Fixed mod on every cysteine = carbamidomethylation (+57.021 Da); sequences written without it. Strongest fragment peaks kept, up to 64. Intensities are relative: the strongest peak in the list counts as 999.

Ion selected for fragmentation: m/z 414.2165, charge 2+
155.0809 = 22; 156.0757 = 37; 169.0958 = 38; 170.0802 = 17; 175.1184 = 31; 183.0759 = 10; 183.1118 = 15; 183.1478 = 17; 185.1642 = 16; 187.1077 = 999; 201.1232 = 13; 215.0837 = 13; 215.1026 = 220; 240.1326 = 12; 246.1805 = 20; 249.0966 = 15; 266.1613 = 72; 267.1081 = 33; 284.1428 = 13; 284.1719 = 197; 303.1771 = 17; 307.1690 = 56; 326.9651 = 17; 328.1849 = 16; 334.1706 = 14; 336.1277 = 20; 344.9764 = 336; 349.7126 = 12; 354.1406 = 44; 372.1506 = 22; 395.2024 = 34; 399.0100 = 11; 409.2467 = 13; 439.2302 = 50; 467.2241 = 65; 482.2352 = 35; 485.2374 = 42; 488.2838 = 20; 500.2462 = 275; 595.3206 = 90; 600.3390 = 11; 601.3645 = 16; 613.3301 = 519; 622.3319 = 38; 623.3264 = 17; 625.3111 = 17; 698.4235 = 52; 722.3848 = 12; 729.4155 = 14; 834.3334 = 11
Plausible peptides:
1. DVLSEHK: 0.65
Ion assignments: 183.1118 -> internal-LS-H2O; 187.1077 -> a2; 201.1232 -> internal-LS; 215.1026 -> b2; 249.0966 -> internal-EH-H2O; 266.1613 -> y2-H2O; 267.1081 -> internal-EH; 284.1719 -> y2; 307.1690 -> y5++; 328.1849 -> b3; 336.1277 -> internal-SEH-H2O; 354.1406 -> internal-SEH; 395.2024 -> y3-H2O; 467.2241 -> internal-LSEH; 482.2352 -> y4-H2O; 500.2462 -> y4; 595.3206 -> y5-H2O; 613.3301 -> y5

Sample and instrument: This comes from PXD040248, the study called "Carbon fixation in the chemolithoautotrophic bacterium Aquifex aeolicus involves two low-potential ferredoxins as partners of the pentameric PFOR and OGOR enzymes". Sample organism: Aquifex aeolicus. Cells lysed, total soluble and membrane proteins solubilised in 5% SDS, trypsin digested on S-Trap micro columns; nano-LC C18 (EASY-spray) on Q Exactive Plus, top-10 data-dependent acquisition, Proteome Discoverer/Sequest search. Conditions of this sample: strain: VF5; material: cells; medium: SME mineral medium with thiosulfate under H2/CO2; time: late exponential phase; extract: total protein extract (5% SDS), S-Trap digestion. The peptides result from digestion with trypsin. These are HCD spectra.